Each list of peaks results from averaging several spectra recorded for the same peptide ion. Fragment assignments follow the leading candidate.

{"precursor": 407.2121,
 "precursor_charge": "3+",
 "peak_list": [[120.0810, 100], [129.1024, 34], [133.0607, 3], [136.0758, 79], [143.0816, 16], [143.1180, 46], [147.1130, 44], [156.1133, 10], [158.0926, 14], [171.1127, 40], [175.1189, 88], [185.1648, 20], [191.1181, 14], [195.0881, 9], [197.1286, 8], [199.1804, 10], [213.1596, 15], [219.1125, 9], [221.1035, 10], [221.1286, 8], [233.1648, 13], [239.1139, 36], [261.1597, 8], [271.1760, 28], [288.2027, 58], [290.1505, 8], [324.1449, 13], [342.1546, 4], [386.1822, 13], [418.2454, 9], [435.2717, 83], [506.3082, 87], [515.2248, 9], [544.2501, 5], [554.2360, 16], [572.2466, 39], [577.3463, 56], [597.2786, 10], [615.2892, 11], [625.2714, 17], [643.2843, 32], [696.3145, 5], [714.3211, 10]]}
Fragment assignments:
y1 +R	175.1189
y2 +L	288.2027
y3 +F	435.2717
y4 +A	506.3082
y5 +A	577.3463
b2 +HT	239.1139
b3 +F	386.1822
b4 +E	515.2248
b5 +G	572.2466
b6 +A	643.2843
b7 +A	714.3211
y1-NH3	158.0926
y2-NH3	271.1760
y3-NH3	418.2454
b2-H2O	221.1035
b5-H2O	554.2360
b6-H2O	625.2714
b7-H2O	696.3145
a5	544.2501
a6	615.2892
int. AA	143.0816
int. AF-CO	191.1181
int. AF	219.1125
int. FL-CO	233.1648
int. FL	261.1597
int. AAF	290.1505
F immonium	120.0810
Potential peptides:
  HTFEGAAAFLR (99%)
Elemental formula: C56H82N16O15; Calculated mass: 1218.6146 Da; Backbone bonds with an ion: 9 of 10; From protein: Bacterial non-heme ferritin (ftnA, P0A998); Residues: 34-44; Protein's organism: Escherichia coli

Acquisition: Biological source: Escherichia coli. Precursors were fragmented using HCD.